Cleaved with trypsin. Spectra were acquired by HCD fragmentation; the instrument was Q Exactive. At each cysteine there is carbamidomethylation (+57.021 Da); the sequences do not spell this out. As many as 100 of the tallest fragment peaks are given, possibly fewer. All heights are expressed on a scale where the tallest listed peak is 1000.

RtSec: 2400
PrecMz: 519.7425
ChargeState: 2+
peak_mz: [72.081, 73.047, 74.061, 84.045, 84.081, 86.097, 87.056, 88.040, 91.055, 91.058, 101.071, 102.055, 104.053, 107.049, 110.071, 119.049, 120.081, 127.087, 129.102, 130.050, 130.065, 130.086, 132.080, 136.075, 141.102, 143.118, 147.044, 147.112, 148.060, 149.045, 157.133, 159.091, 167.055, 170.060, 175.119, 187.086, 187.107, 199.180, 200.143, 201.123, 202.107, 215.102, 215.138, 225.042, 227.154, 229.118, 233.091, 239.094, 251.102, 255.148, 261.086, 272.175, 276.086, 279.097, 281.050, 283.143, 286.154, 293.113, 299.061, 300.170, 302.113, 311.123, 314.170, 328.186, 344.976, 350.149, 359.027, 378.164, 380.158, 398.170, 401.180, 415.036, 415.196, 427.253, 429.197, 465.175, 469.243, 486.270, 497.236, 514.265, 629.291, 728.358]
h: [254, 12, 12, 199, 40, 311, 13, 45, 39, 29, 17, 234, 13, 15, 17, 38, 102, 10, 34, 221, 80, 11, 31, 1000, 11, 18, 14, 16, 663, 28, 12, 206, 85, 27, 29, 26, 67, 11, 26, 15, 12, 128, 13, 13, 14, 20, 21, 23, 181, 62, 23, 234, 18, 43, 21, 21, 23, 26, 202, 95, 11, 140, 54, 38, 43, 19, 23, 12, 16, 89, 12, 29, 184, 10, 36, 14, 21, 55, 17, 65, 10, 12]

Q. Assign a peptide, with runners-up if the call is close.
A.
1. WIDVVDYE: probable

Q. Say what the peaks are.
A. immonium V = 72.081; immonium E-18 = 84.045; immonium L/I = 86.097; immonium D = 88.040; immonium E = 102.055; y1-18 = 130.050; immonium Y = 136.075; y1 = 148.060; immonium W = 159.091; internal-DV-28 = 187.107; internal-ID-28 = 201.123; internal-DV = 215.102; internal-ID = 229.118; internal-DY-28 = 251.102; a2 = 272.175; internal-DY = 279.097; y2-18 = 293.113; b2 = 300.170; y2 = 311.123; internal-DVV = 314.170; internal-IDV = 328.186; internal-VDY = 378.164; b3 = 415.196; internal-IDVV = 427.253; internal-DVVD = 429.197; a4 = 486.270; b4 = 514.265; b6 = 728.358

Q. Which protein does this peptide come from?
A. Aminoglycoside phosphotransferase (Cthe_0424, A3DCI3, Acetivibrio thermocellus), residues 242 to 249.